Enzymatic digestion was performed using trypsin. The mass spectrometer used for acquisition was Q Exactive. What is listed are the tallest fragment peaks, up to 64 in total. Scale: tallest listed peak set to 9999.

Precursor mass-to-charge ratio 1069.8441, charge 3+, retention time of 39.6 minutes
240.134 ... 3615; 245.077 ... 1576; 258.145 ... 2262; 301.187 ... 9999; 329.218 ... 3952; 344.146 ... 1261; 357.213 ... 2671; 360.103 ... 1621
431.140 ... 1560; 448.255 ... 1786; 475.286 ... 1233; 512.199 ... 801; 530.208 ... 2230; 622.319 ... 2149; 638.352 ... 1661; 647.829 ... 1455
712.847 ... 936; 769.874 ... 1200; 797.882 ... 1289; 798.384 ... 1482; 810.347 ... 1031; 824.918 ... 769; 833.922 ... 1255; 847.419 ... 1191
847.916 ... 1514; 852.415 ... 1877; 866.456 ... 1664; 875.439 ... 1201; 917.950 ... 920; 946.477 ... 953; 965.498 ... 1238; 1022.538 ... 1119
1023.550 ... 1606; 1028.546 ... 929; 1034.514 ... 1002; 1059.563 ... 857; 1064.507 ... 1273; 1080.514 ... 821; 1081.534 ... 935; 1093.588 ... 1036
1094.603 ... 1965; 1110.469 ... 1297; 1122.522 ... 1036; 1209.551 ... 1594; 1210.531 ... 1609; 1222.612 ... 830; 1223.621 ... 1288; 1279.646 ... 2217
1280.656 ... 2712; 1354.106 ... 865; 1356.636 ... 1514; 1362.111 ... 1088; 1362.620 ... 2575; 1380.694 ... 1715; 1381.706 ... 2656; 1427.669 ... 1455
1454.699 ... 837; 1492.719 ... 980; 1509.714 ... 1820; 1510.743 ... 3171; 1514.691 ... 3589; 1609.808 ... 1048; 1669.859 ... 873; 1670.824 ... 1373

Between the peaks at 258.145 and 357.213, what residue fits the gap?
The observed gap, 99.068, agrees with the residue mass of valine (V), 99.068.

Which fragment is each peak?
301.187: y3+; 448.255: y4+; 622.319: y6+; 852.415: y8+; 965.498: y9+; 1080.514: y10+; 1209.551: y11+; 1356.636: y12+; 1427.669: y13+; 1514.691: y14+; 1362.111: y25++; 258.145: b3+; 357.213: b4+; 1028.546: b10+; 647.829: b12++; 797.882: b15++; 847.419: b16++; 1064.507: b20++; 798.384: y15-H2O++; 240.134: b3-H2O+; 917.950: b18-NH3++; 329.218: a4+; 245.077: int. ED; 847.916: b16++ 13C; 1362.620: y25++ 13C

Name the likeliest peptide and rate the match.
VTGVKPGFNQHEENGVSAFEDITESSFPGK 0.99